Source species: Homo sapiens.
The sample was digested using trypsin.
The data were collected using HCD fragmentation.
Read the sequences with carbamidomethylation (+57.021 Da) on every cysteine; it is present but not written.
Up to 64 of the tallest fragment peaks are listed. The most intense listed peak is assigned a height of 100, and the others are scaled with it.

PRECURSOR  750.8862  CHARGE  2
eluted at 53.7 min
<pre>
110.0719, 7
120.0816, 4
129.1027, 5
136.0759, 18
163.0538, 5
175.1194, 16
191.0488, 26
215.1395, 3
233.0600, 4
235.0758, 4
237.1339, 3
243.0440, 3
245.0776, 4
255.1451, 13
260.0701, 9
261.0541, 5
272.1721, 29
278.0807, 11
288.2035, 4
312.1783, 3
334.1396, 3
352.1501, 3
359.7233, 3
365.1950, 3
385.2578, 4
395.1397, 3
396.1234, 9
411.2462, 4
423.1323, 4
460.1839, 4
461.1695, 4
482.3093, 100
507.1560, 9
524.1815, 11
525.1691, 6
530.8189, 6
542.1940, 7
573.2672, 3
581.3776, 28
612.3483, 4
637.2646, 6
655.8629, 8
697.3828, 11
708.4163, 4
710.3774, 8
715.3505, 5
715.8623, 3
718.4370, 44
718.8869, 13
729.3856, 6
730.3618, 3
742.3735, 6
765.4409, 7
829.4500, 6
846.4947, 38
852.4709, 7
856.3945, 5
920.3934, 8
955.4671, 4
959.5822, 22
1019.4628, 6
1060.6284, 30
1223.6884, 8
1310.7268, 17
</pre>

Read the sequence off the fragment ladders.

Taking the precursor at m/z 750.8862 with its charge of 2+, we get a neutral mass of 1499.758 Da.

y ions, from the C-terminus, starting at water plus a proton (19.018):
y1 175.1194: +156.1016 = R
y2 272.1721: +97.0527 = P
y3 385.2578: +113.0857 = L/I
y4 482.3093: +97.0515 = P
y5 581.3776: +99.0683 = V
y6 718.4370: +137.0594 = H
y7 846.4947: +128.0577 = Q
y8 959.5822: +113.0875 = L/I
y9 1060.6284: +101.0462 = T
y10 1223.6884: +163.0600 = Y
y11 1310.7268: +87.0384 = S
From the last y ion to the whole peptide (MH+): 190.04 = M(+15.99) with the terminal +43.01

b-ion ladder, read starting at the N-terminus, from a single proton (1.007):
b1 191.0488: +190.0415 = M(+15.99) with the terminal +43.01
b2 278.0807: +87.0319 = S
b4 542.1940: +264.1133 = possibly T + Y (order not shown)
b? 920.3934: +378.1994 = an open gap
b? 1019.4628: +99.0694 = V

[+43.0058]-M[+15.9949]SYTLQHVPIPR, calculated mass 1499.755 Da, is the peptide that was matched. The masses do not tell L from I, so that choice is not read from the ladders.

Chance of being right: 99%
Matched peaks: 482.3093 (y4), 718.4370 (y6), 846.4947 (y7), 1060.6284 (y9), 272.1721 (y2), 581.3776 (y5), 191.0488 (b1), 959.5822 (y8), 136.0759 (Imm-Y), 1310.7268 (y11), 175.1194 (y1), 255.1451 (y2-NH3), 718.8869 (precursor-CH4SO 2+), 524.1815 (b4-H2O), 278.0807 (b2), 260.0701 (b2-H2O), 655.8629 (y11 2+), 1223.6884 (y10), 920.3934 (b7), 542.1940 (b4), 110.0719 (Imm-H), 530.8189 (y9 2+), 637.2646 (b5-H2O), 742.3735 (precursor-NH3 2+), 1019.4628 (b8), 856.3945 (b7-CH4SO), 163.0538 (a1), 955.4671 (b8-CH4SO), 423.1323 (b3-H2O), 612.3483 (y10 2+), 385.2578 (y3), 237.1339 (int HV), 215.1395 (int TL), 334.1396 (int SYT-H2O), 352.1501 (int SYT), 359.7233 (y6 2+), 365.1950 (int QHV)